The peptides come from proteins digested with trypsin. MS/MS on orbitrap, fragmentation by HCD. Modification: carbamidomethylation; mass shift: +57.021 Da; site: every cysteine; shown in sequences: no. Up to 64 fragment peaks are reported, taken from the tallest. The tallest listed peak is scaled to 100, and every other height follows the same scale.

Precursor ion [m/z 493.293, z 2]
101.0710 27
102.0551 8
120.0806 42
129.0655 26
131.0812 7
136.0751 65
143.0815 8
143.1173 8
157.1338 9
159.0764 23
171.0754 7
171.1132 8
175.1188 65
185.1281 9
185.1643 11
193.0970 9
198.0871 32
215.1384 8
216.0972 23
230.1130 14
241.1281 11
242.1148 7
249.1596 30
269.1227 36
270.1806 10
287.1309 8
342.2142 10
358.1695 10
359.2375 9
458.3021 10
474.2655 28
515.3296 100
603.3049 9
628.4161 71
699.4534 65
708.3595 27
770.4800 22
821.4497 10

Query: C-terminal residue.
The residue is arginine (R).

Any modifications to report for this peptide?
The answer is no.

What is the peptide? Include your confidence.
GASAALGVLAR - 0.99

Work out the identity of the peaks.
515.33 -> y5 | 628.42 -> y6 | 175.12 -> y1 | 699.45 -> y7 | 269.12 -> b4-18 | 198.09 -> b3-18 | 101.07 -> a2 | 129.07 -> b2 | 216.10 -> b3 | 159.08 -> internal AS | 770.48 -> y8 | 230.11 -> internal ASA | 358.17 -> b5 | 342.21 -> y3-17 | 458.30 -> y4 | 270.18 -> internal LGV | 157.13 -> internal AL-28 | 359.24 -> y3 | 185.13 -> internal AL | 171.11 -> internal LG | 143.12 -> internal LG-28 | 287.13 -> b4 | 143.08 -> internal AA | 131.08 -> internal AS-28

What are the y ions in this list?
y1, y3, y4, y5, y6, y7 and y8.